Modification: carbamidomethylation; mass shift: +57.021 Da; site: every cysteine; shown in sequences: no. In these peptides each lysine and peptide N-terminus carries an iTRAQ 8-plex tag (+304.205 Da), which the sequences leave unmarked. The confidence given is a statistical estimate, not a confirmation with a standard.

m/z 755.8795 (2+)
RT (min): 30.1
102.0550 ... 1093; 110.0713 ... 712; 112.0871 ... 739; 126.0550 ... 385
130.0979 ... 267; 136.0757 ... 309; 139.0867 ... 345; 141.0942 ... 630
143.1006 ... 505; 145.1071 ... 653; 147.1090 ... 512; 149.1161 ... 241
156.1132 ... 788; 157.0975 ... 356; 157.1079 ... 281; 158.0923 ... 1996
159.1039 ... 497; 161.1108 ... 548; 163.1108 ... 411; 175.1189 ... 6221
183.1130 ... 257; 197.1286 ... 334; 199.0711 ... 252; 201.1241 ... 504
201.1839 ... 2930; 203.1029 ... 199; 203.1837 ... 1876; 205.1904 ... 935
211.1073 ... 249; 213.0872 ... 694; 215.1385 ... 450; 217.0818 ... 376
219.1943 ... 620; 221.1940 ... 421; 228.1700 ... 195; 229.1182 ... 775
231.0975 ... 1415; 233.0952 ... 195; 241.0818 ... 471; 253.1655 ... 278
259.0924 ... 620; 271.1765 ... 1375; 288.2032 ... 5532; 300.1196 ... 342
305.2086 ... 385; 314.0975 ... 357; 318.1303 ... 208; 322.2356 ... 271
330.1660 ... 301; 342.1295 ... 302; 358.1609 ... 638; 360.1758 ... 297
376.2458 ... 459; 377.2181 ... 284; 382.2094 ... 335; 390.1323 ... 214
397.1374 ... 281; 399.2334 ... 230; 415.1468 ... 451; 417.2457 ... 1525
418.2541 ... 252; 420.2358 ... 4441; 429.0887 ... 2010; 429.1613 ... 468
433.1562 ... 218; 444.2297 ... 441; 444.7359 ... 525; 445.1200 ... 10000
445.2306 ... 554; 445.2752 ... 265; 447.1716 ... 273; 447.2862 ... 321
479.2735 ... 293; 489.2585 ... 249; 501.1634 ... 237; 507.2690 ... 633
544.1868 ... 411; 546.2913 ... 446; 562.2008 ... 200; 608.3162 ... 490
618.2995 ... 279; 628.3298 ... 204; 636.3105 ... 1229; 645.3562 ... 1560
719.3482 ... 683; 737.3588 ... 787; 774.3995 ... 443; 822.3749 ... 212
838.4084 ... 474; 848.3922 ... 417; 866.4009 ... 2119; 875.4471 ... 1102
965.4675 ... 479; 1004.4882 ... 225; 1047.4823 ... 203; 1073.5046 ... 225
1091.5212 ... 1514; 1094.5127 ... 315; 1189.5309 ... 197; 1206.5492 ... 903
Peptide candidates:
1. DSETEVEELR (confidence 99%)
Formula: C55[13C]7H103N16[15N]O26 | Theoretical neutral mass: 1509.7465 Da | Cleavages seen: 9 of 9 | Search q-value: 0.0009 | Source protein: Oxidation resistance protein 1 (Oxr1, Q4V8B0) | Neutral mass: 1509.744 Da
Ions assigned:
- y1, 175.1189
- y2, 288.2032
- y3, 417.2457
- y4, 546.2913
- y5, 645.3562
- y6, 774.3995
- y7, 875.4471
- y8, 1004.4882
- y9, 1091.5212
- b1, 420.2358
- b2, 507.2690
- b3, 636.3105
- b4, 737.3588
- b5, 866.4009
- b6, 965.4675
- b7, 1094.5127
- y1-H2O, 157.1079
- y1-NH3, 158.0923
- y2-NH3, 271.1765
- y3-H2O, 399.2334
- y5-NH3, 628.3298
- y9-H2O, 1073.5046
- b2-H2O, 489.2585
- b3-H2O, 618.2995
- b4-H2O, 719.3482
- b5-H2O, 848.3922
- a2, 479.2735
- a3, 608.3162
- a5, 838.4084
- internal SE-H2O, 199.0711
- internal EV-CO, 201.1241
- internal ET-CO, 203.1029
- internal EV-H2O, 211.1073
- internal ET-H2O, 213.0872
- internal SE, 217.0818
- internal EV, 229.1182
- internal ET, 231.0975
- internal EE-H2O, 241.0818
- internal EE, 259.0924
- internal SET-H2O, 300.1196
- internal SET, 318.1303
- internal TEV, 330.1660
- internal EVE, 358.1609
- internal SETE, 447.1716
- imm. E, 102.0550
- imm. R-NH3, 112.0871
- whole tag, 305.2086
- y3 13C, 418.2541

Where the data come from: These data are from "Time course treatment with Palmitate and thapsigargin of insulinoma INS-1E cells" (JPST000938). Sample organism: Rattus rattus. Conditions of this sample: material: INS-1E insulinoma cells; strain: INS-1E. Digestion was done with trypsin. Acquisition details: instrument LTQ Orbitrap Velos, fragmentation HCD.